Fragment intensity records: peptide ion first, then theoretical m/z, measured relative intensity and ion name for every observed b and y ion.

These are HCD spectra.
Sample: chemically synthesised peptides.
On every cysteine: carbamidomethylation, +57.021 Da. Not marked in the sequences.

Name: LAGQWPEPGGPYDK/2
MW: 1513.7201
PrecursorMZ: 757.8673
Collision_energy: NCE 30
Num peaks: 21
147.113 2 y1
185.128 15 b2
242.150 3 b3
262.140 3 y2
370.208 18 b4
425.203 1 y3
480.227 2 y9^2
522.256 5 y4
556.288 17 b5
573.267 6 y10^2
579.277 4 y5
636.299 3 y6
637.296 1 y11^2
653.341 1 b6
701.325 1 y13^2
733.352 58 y7
782.383 2 b7
862.394 5 y8
959.447 100 y9
1145.526 24 y10
1330.606 4 y12

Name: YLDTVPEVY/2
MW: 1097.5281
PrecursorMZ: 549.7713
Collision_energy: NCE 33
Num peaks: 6
182.081 100 y1
277.155 25 b2
281.150 14 y2
392.182 20 b3
493.229 15 b4
507.245 10 y4

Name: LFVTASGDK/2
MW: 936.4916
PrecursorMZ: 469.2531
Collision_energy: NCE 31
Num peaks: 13
147.113 3 y1
261.160 49 b2
262.140 1 y2
319.161 3 y3
339.177 3 y7^2
360.228 3 b3
406.193 7 y4
412.711 2 y8^2
461.276 1 b4
477.230 12 y5
578.278 45 y6
677.346 100 y7
824.415 23 y8

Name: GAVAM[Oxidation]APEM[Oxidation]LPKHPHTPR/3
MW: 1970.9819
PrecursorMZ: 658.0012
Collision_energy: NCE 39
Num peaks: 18
129.066 12 b2
175.119 32 y1
228.134 43 b3
272.172 23 y2
299.171 20 b4
372.699 7 y6^2
373.219 10 y3
485.272 23 y8^2
510.278 7 y4
607.331 100 y5
615.332 11 y10^2
679.854 7 y11^2
728.380 42 y12^2
744.390 28 y6
763.898 9 y13^2
872.485 7 y7
969.538 89 y8
1082.622 14 y9

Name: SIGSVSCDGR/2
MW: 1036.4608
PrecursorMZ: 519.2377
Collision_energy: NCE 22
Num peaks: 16
201.123 32 b2
232.140 3 y2
258.145 6 b3
345.177 5 b4
347.153 2 y6^2
390.669 1 y7^2
419.180 12 y8^2
444.245 4 b5
475.722 3 y9^2
507.198 6 y4
531.277 1 b6
594.230 34 y5
693.298 14 y6
780.331 8 y7
806.335 1 b8
837.352 100 y8

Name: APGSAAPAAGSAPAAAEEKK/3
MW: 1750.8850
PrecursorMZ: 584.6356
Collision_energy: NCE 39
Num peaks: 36
147.113 18 y1
169.097 82 b2
226.119 9 b3
267.150 3 y4^2
275.208 38 y2
302.669 1 y5^2
313.151 31 b4
338.187 9 y6^2
373.706 2 y7^2
384.188 74 b5
404.250 22 y3
422.232 72 y8^2
455.225 75 b6
457.751 4 y9^2
529.777 1 y11^2
533.293 17 y4
552.278 25 b7
565.296 2 y12^2
604.330 28 y5
623.315 83 b8
649.341 8 y14^2
675.367 49 y6
694.352 13 b9
746.404 48 y7
751.373 18 b10
792.405 1 y18^2
803.397 1 b19^2
838.405 10 b11
843.457 100 y8
909.442 6 b12
914.494 8 y9
1001.526 6 y10
1058.548 11 y11
1129.585 7 y12
1200.622 4 y13
1297.675 4 y14

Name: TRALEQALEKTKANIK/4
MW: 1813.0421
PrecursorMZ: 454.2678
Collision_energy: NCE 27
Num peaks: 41
147.113 7 y1
165.100 1 b3^2
221.642 2 b4^2
223.142 1 y4^2
258.156 6 b2
260.197 2 y2
268.176 1 y7^3
286.164 22 b5^2
329.193 25 b3
337.713 1 y6^2
348.885 10 y9^3
350.193 17 b6^2
372.564 9 y10^3
374.240 2 y3
385.711 7 b7^2
401.761 10 y7^2
415.250 6 y11^3
442.277 62 b4
445.277 6 y4
466.282 28 y8^2
480.944 1 b13^3
495.959 1 y13^3
518.958 1 b14^3
519.638 1 y14^3
522.824 70 y9^2
556.653 1 b15^3
558.343 100 y10^2
571.320 46 b5
571.672 1 y15^3
573.372 2 y5
621.346 1 b11^2
622.372 26 y11^2
674.420 6 y6
686.893 4 y12^2
699.378 11 b6
743.435 1 y13^2
770.416 5 b7
802.515 3 y7
931.557 2 y8
1012.542 1 b9
1044.641 1 y9

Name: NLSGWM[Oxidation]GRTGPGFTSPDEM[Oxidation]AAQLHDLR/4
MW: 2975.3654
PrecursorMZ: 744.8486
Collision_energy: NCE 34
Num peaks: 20
175.119 43 y1
228.134 56 b2
270.648 8 y4^2
288.203 100 y2
315.166 10 b3
403.230 22 y3
426.738 5 y7^2
471.226 7 y12^3
510.240 4 b9^2
540.289 42 y4
600.296 9 y10^2
653.373 24 y5
689.322 7 b13^2
706.335 35 y12^2
749.851 13 y13^2
781.432 30 y6
800.375 8 y14^2
852.469 30 y7
923.506 32 y8
1411.663 10 y12

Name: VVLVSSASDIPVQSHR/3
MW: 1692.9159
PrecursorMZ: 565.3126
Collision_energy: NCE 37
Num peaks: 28
175.119 9 y1
199.144 37 b2
200.109 1 y3^2
264.138 1 y4^2
312.178 3 y2
312.228 14 b3
313.672 1 y5^2
362.198 10 y6^2
399.210 7 y3
411.297 2 b4
418.741 2 y7^2
498.329 1 b5
519.770 1 y9^2
527.268 12 y4
555.289 1 y10^2
598.805 1 y11^2
626.337 8 y5
642.321 3 y12^2
691.855 1 y13^2
723.390 100 y6
836.474 16 y7
858.457 1 b9
951.501 8 y8
1038.533 13 y9
1109.570 6 y10
1196.602 4 y11
1283.634 8 y12
1382.702 1 y13

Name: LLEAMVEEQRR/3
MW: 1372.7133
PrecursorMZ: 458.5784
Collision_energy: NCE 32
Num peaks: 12
175.119 22 y1
227.175 9 b2
230.143 3 y3^2
294.664 4 y4^2
408.720 4 y6^2
474.240 9 y7^2
509.759 36 y8^2
574.280 100 y9^2
588.321 2 y4
630.822 48 y10^2
717.364 4 y5
816.432 2 y6